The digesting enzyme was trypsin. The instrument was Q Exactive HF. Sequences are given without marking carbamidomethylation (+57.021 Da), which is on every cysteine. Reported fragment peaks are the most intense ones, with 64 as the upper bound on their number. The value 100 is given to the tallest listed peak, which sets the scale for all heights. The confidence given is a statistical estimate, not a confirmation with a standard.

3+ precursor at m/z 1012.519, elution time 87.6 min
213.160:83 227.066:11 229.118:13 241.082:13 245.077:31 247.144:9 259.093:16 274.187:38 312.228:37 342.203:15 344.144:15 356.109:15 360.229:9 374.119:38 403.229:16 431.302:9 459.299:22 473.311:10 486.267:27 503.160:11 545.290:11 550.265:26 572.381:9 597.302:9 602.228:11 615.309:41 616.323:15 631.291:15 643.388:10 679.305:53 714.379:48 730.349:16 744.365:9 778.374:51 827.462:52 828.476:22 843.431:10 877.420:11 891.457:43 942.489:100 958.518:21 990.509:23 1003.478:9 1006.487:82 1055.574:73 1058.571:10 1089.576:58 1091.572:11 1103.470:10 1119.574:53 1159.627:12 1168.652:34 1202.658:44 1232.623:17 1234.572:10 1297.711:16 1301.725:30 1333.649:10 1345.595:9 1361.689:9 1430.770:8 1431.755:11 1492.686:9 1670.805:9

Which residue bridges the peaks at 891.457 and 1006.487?
They sit 115.030 apart, and that matches aspartate (D) (residue mass 115.027).

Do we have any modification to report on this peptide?
Yes, the peptide is modified: oxidation on M22.

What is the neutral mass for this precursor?
The expression (m/z − 1.00728) × 3 evaluates to 3034.535 Da.

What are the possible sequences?
  IVVFLNKCDIVEDEELLDLVEM[Oxidation]EVR, probability 0.98

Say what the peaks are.
y8-CH4SO: 942.489
b2: 213.160
y8: 1006.487
y9-CH4SO: 1055.574
b9: 1089.576
y9: 1119.574
y5: 679.305
y7-CH4SO: 827.462
y6: 778.374
y6-CH4SO: 714.379
b10: 1202.658
y7: 891.457
y5-CH4SO: 615.309
int(EDE): 374.119
y2: 274.187
b3: 312.228
y10-CH4SO: 1168.652
int(ED): 245.077
b11: 1301.725
y4-CH4SO: 486.267
y4: 550.265
b4: 459.299
y3: 403.229
int(EE): 259.093
int(EDE-H2O): 356.109
int(IVE): 342.203
int(VED): 344.144
int(DI): 229.118
int(EE-H2O): 241.082
int(EDEE): 503.160
int(ED-H2O): 227.066
b9 2+: 545.290
y11: 1361.689
a4: 431.302
int(VFL): 360.229
b5: 572.381
int(VF): 247.144
y14-CH4SO: 1670.805
b12: 1430.770

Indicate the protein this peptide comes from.
Elongation factor Tu (tuf, A0A1I7ND00, Hyphomicrobium facile), residues 137 to 161.

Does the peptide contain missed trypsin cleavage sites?
Yes, 1: after K7.